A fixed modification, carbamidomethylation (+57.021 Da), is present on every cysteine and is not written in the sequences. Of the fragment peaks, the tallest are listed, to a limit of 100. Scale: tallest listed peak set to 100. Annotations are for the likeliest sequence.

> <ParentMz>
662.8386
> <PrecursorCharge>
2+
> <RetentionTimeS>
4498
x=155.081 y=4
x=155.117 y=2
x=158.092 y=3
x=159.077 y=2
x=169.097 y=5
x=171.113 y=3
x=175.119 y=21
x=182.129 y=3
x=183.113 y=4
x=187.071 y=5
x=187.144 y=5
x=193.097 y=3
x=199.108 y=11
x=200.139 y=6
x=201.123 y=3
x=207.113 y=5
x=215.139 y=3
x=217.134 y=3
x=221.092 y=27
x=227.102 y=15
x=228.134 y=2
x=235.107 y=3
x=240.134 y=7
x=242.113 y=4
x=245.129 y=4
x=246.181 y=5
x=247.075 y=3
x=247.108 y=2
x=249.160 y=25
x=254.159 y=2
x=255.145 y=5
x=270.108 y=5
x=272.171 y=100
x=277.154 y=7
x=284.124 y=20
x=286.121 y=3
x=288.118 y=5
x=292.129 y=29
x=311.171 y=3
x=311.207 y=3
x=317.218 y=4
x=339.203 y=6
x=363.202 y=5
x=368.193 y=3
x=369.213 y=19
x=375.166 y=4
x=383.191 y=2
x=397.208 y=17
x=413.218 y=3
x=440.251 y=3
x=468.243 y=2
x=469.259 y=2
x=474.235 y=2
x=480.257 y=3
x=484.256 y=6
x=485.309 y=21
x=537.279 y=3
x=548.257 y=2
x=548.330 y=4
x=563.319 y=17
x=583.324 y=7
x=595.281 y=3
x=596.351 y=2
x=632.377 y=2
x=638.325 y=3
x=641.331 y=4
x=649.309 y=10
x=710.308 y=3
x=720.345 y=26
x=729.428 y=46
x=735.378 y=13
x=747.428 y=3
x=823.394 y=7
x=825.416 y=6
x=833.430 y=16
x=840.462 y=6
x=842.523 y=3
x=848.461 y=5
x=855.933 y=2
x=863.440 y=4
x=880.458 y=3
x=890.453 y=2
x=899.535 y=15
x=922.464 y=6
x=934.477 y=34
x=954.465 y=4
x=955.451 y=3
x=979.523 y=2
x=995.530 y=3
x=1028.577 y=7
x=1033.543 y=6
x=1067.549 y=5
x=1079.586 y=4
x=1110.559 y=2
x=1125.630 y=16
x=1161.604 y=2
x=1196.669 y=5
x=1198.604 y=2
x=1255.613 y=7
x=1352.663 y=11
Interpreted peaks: 175.119 y1 +R | 548.257 y5 | 649.309 y6 +T | 720.345 y7 +A | 833.430 y8 +I | 934.477 y9 +T | 1033.543 y10 +V | 1161.604 y12 +GA | 221.092 b2 +YG | 292.129 b3 +A | 158.092 y1-NH3 | 474.235 b5-H2O | 193.097 a2 | 228.134 internal-GAV
Peptide call: YGAVTIATNMAGR - secure, 99%
PTMs: none | Elemental formula: C56H93N17O18S | Calculated mass: 1323.6605 Da | Error: +1.6 ppm | Bonds covered: 9 of 12 | Source protein: Protein translocase subunit SecA 1 (secA1, Q5LWK0) | Protein positions: 487-499 | Protein's organism: Ruegeria pomeroyi
Probable second peptide in the scan: KAPEGLPFPAAVK (2+, m/z 662.88): 200.139 b2 | 246.181 y2 | 317.218 y3 | 485.309 y5 | 632.377 y6 | 729.428 y7 | 840.462 b8 | 899.535 y9 | 1028.577 y10 | 1079.586 b11 | 1125.630 y11 | 1196.669 y12

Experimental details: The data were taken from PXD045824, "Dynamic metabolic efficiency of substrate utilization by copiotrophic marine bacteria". The study covers Alteromonas macleodii and Ruegeria pomeroyi DSS-3. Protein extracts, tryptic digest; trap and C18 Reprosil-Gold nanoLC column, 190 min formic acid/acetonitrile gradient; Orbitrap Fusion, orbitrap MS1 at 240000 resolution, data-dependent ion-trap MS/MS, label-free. Sample details: strain: DSS-3; material: cells; medium: glucose + acetate. Cleaved with trypsin. MS/MS acquired on Orbitrap Fusion.